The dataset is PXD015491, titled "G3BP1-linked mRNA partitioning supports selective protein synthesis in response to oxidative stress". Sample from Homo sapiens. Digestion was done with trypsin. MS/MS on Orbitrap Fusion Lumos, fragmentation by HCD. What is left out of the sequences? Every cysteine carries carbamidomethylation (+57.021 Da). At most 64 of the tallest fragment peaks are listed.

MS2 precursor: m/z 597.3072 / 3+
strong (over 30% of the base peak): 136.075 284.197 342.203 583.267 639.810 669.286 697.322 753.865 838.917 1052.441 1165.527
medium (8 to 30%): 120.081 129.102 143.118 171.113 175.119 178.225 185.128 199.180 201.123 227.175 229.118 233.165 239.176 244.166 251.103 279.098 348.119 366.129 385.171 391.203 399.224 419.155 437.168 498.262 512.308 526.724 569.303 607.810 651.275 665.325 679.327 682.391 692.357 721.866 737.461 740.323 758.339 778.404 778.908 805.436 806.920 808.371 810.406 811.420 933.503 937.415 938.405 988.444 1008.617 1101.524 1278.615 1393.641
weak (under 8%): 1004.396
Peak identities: 129.102 y1-H2O | 143.118 a2 | 171.113 b2 | 199.180 internal IL-CO | 201.123 internal LD-CO | 227.175 internal IL | 229.118 internal LD | 244.166 y2 | 284.197 b3 | 342.203 internal ILD | 391.203 y3 | 399.224 internal GILD | 512.308 b5 | 526.724 y8++ | 583.267 y9++ | 607.810 y10-CH4SO++ | 639.810 y10++ | 665.325 y11-CH4SO++ | 679.327 y5 | 697.322 y11++ | 721.866 y12-CH4SO++ | 753.865 y12++ | 778.404 y13-CH4SO++ | 778.908 y13-CH4SO++ iso1 | 806.920 y14-CH4SO++ | 808.371 y6 | 810.406 y13++ | 838.917 y14++ | 937.415 y7 | 988.444 y8-CH4SO | 1052.441 y8 | 1101.524 y9-CH4SO | 1165.527 y9 | 1278.615 y10 | 1393.641 y11
Proposed peptide: LGILDLLDEECKM(+15.99)PK, confident
Modifications: oxidation on M13
Molecular formula: C77H132N18O26S2
Calculated mass: 1788.9002 Da
Explained intensity: 69%
Bond coverage: 12 of 14
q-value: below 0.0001
Taxon: Homo sapiens
Observed mass: 1788.900 Da
Order not shown by the fragments: C11-K12, P14-K15